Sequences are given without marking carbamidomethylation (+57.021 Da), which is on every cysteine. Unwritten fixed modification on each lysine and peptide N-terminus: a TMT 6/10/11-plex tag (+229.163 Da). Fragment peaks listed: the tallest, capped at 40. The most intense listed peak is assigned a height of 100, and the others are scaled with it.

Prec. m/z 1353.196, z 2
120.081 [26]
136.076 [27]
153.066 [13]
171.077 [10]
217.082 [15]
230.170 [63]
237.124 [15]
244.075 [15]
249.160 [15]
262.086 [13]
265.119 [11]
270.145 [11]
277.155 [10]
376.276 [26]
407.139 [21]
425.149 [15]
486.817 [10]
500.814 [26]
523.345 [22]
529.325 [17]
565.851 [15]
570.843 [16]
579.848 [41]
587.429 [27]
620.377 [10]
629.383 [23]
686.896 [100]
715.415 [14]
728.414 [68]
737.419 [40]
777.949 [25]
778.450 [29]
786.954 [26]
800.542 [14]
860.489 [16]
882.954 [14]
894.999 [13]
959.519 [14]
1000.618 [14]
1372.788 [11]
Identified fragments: 587.429 b1 +K | 800.542 b3 +VN | 1000.618 b5 +AE | 1372.788 b9 | 737.419 b10²⁺ +T | 786.954 b11²⁺ +V | 860.489 b12²⁺ +F | 728.414 b10-H2O²⁺ | 777.949 b11-H2O²⁺ | 894.999 b13-H2O²⁺ | 959.519 b14-H2O²⁺ | 407.139 internal-CTY-H2O | 425.149 internal-CTY | 120.081 immonium F | 136.076 immonium Y | 230.170 intact tag | 778.450 b11-H2O²⁺ M+1
Match: KVNAEGTVDTVFSEVCTYLD (probable, 90%)
PTMs: only the fixed ones
Chemical formula: C113[13C]8H191N25[15N]2O40S
Monoisotopic mass: 2704.3671 Da
Backbone bonds with an ion: 7 of 19
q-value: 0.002
Protein match: Adenylate kinase isoenzyme 1 (Ak1, Q9R0Y5)
Position in protein: 172-191
Species: Mus musculus
Order not fixed by the main ion series: V2-N3, A4-E5, G6-D9, S13-D20

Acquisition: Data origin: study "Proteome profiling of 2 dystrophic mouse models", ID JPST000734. In terms of species, the sample is from Mus musculus. Sample details: strain: C57BL/6 background; material: tibialis anterior muscle; health: mixed: healthy and Duchenne muscular dystrophy models; multiplexed genotypes: wild type, mdx, mdx52 (3 mice each); fraction: IEF fraction 18. Enzyme: trypsin. Which instrument and fragmentation? Q Exactive and HCD.